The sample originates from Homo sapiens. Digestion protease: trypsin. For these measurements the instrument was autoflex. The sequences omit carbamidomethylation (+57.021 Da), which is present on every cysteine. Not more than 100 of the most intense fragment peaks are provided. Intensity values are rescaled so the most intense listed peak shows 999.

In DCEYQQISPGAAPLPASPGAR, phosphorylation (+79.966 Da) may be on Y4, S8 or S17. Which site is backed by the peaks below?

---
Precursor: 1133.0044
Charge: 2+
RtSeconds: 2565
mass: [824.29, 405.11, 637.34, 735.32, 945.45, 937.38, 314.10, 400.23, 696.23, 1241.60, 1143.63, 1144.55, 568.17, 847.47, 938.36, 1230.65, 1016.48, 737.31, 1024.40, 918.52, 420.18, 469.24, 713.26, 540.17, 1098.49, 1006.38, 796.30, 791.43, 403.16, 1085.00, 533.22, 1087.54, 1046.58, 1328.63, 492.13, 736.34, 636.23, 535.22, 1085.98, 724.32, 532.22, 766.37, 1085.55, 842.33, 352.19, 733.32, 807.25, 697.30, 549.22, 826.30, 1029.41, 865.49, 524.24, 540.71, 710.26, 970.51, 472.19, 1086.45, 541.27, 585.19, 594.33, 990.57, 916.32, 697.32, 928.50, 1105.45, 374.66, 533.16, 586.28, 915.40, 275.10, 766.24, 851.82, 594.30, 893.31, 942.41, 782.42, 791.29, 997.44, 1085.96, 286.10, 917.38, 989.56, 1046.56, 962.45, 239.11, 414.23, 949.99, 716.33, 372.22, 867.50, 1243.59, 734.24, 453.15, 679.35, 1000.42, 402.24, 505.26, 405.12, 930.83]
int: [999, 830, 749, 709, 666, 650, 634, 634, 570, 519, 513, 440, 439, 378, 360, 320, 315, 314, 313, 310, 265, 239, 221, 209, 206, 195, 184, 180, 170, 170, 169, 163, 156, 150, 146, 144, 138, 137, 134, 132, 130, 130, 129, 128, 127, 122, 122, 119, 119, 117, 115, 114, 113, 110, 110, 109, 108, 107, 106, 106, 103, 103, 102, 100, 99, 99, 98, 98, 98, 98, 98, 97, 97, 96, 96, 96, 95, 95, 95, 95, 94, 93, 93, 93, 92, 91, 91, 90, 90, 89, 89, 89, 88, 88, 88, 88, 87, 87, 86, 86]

The modification is located at S17, i.e. DCEYQQISPGAAPLPAS[+79.9663]PGAR. Placement on S17 fits y7 at 735.32, y9 at 945.45 and y13 at 1241.60; placement on S8 does not. Judged by y7 at 735.32, b6 at 824.29 and y9 at 945.45, the fit is to S17 and not to Y4.

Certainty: 0.99
Fragment ions:
824.29 b6
405.11 b3
637.34 y7-H3PO4
735.32 y7
945.45 y9
937.38 b7
400.23 y4
696.23 b5
1241.60 y13
1143.63 y13-H3PO4
1144.55 y12
568.17 b4
847.47 y9-H3PO4
1230.65 y14-H3PO4
1024.40 b8
918.52 y10-H3PO4
540.17 a4
1006.38 b8-H2O
1087.54 y11
1046.58 y12-H3PO4
1328.63 y14
807.25 b6-NH3
549.22 y5-H2O